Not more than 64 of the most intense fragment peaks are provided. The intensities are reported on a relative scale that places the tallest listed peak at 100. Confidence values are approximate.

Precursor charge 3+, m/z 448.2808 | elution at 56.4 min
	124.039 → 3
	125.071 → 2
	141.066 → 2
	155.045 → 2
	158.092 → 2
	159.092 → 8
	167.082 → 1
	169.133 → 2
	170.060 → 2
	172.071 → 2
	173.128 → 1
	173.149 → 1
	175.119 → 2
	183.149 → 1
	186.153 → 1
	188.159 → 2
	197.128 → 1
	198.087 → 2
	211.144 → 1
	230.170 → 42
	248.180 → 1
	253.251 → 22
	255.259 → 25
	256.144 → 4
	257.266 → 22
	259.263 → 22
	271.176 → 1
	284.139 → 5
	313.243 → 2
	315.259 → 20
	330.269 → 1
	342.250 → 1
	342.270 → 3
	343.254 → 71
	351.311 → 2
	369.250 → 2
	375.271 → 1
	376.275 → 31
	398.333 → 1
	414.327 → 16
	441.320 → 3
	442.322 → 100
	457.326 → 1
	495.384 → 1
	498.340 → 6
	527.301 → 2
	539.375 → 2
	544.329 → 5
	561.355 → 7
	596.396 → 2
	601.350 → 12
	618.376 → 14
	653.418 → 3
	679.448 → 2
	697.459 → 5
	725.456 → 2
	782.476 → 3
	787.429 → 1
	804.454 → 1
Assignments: 376.275 = y1, 561.355 = y3, 618.376 = y4, 804.454 = y5, 343.254 = b1, 442.322 = b2, 539.375 = b3, 725.456 = b4, 782.476 = b5, 544.329 = y3-NH3, 601.350 = y4-NH3, 787.429 = y5-NH3, 315.259 = a1, 414.327 = a2, 697.459 = a4, 169.133 = internal-VP-CO, 172.071 = internal-GN, 197.128 = internal-VP, 256.144 = internal-PW-CO, 284.139 = internal-PW, 159.092 = imm. W, 230.170 = intact tag
Best candidate: [+229.1629]-LVPWGNAK[+229.1629], secure, 99%
Calculated mass: 1341.8175 Da; Precursor mass error: +2.3 ppm; Bonds covered: 6 of 7; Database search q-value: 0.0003; Observed mass: 1341.821 Da

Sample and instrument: Sample: Lathyrus oleraceus subsp. oleraceus. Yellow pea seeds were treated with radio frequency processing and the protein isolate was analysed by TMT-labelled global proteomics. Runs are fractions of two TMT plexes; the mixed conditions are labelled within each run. Recorded for this sample: material: seed protein isolate. enzyme=trypsin. Measured on Q Exactive.